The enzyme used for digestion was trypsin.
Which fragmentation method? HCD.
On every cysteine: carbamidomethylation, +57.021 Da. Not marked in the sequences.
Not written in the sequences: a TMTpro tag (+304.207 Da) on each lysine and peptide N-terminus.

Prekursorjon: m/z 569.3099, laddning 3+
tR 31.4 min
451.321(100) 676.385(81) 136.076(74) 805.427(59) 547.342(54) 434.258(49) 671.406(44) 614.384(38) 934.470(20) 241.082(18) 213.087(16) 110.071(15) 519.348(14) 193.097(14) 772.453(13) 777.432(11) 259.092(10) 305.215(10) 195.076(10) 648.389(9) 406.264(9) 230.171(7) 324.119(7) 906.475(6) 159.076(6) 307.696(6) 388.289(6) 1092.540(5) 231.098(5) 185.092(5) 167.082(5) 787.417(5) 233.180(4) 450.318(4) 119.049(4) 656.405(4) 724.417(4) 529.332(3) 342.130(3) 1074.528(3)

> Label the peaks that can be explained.
y1 +K: 451.321
y2 +Y: 614.384
y2²⁺: 307.696
y3 +G: 671.406
y4 +T: 772.453
b1 +E: 434.258
b2 +L: 547.342
b3 +E: 676.385
b4 +E: 805.427
b5 +E: 934.470
b7 +TG: 1092.540
b2-H2O: 529.332
b4-H2O: 787.417
b7-H2O: 1074.528
a1: 406.264
a2: 519.348
a3: 648.389
a4: 777.432
a5: 906.475
internal TG: 159.076
internal ET-H2O: 213.087
internal ET: 231.098
internal EE-H2O: 241.082
internal EE: 259.092
immonium Y: 136.076
tag ion: 305.215

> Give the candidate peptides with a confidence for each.
1. ELEEETGYK | secure

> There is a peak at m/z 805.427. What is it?
Identity of m/z 805.427: b4 - the first 4 residues (ELEE), charge 1+.